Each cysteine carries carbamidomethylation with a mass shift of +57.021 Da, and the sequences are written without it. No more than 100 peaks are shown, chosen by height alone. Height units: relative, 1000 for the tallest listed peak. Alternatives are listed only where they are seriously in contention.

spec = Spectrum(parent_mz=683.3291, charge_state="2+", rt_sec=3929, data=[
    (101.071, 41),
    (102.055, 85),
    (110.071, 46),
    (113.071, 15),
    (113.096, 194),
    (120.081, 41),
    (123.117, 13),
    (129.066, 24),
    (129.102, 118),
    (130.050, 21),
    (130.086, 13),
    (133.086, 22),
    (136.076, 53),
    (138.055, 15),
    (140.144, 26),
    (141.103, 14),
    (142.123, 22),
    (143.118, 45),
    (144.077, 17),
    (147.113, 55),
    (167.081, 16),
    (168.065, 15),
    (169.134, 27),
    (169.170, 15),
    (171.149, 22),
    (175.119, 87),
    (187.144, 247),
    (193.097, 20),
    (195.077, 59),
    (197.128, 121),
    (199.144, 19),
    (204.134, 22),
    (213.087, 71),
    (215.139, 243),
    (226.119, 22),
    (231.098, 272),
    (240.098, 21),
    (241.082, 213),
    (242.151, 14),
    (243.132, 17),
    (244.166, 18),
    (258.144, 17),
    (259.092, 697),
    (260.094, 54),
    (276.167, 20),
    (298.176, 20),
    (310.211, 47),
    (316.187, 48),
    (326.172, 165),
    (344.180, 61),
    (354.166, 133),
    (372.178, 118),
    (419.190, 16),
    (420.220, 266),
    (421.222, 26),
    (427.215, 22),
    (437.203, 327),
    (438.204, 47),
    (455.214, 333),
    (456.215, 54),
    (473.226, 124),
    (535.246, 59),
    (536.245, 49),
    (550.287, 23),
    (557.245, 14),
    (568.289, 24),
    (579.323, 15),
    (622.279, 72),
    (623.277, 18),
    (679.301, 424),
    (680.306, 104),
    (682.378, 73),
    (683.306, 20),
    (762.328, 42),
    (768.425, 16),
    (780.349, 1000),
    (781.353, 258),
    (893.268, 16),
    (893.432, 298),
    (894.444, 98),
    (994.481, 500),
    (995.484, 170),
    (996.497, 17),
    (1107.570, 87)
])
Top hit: EEITITGSDGSTR (99%)
PTMs: none
Monoisotopic mass: 1364.6420 Da
Error: +1.2 ppm
Bond coverage: 10 of 12
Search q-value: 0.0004
Taxon: Homo sapiens
Cleavage: one end was not made by the enzyme
Annotated peaks: 175.119 = y1, 276.167 = y2, 420.220 = y4, 535.246 = y5, 622.279 = y6, 679.301 = y7, 780.349 = y8, 893.432 = y9, 994.481 = y10, 1107.570 = y11, 259.092 = b2, 372.178 = b3, 473.226 = b4, 241.082 = b2-H2O, 354.166 = b3-H2O, 455.214 = b4-H2O, 102.055 = a1, 231.098 = a2, 344.180 = a3, 187.144 = internal-IT-CO, 197.128 = internal-IT-H2O, 215.139 = internal-IT, 243.132 = internal-EI, 298.176 = internal-TIT-H2O, 316.187 = internal-TIT, 260.094 = b2 iso1, 421.222 = y4 iso1, 456.215 = b4-H2O iso1, 623.277 = y6 iso1, 680.306 = y7 iso1, 781.353 = y8 iso1, 995.484 = y10 iso1

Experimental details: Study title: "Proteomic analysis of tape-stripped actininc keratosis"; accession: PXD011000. The sample comes from Homo sapiens. Experimental condition: material: skin stratum corneum (tape strip); clinical group: actinic keratosis lesion. Peptides were generated by digestion with trypsin. These are HCD spectra acquired on Q Exactive.